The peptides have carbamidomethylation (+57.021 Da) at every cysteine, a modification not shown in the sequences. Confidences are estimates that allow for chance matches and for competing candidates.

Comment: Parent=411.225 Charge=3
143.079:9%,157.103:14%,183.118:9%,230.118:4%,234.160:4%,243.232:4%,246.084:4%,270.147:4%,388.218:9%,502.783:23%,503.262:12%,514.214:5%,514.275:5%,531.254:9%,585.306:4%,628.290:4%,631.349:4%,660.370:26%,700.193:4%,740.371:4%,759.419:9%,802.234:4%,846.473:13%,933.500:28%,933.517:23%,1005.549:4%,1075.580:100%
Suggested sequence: GVAASSVEEVRK (likely)
Observed mass: 1230.653 Da
Marked peaks:
m/z 660.370: y5
m/z 846.473: y7
m/z 933.500: y8
m/z 1075.580: y10

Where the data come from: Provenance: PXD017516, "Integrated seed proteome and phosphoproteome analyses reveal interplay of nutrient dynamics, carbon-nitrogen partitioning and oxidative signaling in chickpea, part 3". The sample was taken from Cicer arietinum. The proteins underwent trypsin digestion. MS/MS acquired on TripleTOF 6600.